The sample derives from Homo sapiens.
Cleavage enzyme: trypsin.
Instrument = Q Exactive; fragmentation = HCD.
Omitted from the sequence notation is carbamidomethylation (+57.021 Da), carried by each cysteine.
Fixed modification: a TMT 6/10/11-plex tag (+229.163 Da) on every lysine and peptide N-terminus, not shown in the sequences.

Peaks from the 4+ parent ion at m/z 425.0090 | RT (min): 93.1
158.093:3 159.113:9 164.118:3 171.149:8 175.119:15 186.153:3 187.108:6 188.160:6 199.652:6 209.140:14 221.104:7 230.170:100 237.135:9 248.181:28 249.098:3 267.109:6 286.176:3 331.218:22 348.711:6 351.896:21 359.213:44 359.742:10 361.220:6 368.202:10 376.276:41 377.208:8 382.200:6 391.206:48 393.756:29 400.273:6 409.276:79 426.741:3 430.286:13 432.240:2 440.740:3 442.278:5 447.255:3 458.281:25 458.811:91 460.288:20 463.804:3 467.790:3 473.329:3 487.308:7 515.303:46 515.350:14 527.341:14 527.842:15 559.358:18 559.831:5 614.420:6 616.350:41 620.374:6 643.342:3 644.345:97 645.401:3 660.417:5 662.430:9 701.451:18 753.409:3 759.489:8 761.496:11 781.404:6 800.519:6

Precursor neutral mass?
1696.007 Da, the result of (m/z minus 1.00728) times 4.

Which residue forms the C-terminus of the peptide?
K (lysine).

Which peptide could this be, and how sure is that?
{"EVGEHVVSVRK": "secure"}

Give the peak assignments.
y1	376.28
y4^2	359.74
y5^2	409.28
y6^2	458.81
y7^2	527.34
y7^3	351.90
y9^2	620.37
b1	359.21
b2	458.28
b3	515.30
b4	644.35
b5	781.40
b5^2	391.21
b6^2	440.74
y2-NH3	515.35
y3-NH3	614.42
y4-NH3	701.45
y5-NH3	800.52
y5-H2O^2	400.27
b5-H2O^2	382.20
a1	331.22
a2	430.29
a3	487.31
a4	616.35
a5	753.41
internal VS-CO	159.11
internal VS	187.11
internal HV-CO	209.14
internal HV	237.14
internal EH-H2O	249.10
internal EH	267.11
internal VVS	286.18
internal VSVR	442.28
cleaved tag	230.17
y7^2 iso1	527.84

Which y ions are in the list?
y1, y4, y5, y6, y7 and y9.